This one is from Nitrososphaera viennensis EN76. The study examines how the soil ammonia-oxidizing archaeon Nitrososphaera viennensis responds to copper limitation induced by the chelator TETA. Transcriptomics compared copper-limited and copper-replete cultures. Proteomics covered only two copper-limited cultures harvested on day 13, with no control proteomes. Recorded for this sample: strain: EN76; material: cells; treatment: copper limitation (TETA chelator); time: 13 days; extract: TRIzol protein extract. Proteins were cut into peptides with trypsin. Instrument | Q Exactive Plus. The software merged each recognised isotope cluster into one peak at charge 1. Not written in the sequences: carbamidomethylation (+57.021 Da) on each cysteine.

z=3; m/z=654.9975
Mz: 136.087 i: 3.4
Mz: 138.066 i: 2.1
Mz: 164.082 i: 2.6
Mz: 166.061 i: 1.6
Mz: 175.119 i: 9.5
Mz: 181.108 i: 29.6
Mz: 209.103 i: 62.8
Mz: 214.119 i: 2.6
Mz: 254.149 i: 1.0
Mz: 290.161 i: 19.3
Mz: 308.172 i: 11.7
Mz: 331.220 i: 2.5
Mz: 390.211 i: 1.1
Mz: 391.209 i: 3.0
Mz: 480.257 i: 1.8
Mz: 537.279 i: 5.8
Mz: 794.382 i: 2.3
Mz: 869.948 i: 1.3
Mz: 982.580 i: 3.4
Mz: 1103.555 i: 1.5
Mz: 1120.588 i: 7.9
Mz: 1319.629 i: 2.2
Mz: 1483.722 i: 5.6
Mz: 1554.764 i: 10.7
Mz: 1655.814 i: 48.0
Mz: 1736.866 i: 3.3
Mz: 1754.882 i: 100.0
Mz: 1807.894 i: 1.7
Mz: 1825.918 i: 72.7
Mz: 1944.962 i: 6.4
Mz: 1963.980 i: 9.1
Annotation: 175.119 [y1] | 390.211 [y3] | 537.279 [y4] | 794.382 [y6] | 1120.588 [y9] | 1483.722 [y12] | 1554.764 [y13] | 1655.814 [y14] | 1754.882 [y15] | 1825.918 [y16] | 209.103 [b2] | 308.172 [b3] | 480.257 [b5] | 1103.555 [y9-NH3] | 1319.629 [y11-NH3] | 1736.866 [y15-H2O] | 1807.894 [y16-H2O] | 290.161 [b3-H2O] | 391.209 [b4-H2O] | 181.108 [a2]
Putative peptide: HAVTAFSEGLRQEFSQR (99%)
Modifications: none | Monoisotopic mass: 1961.9708 Da | Precursor mass error: -0.1 ppm | Bonds covered: 10 of 16 | Precursor neutral mass: 1961.971 Da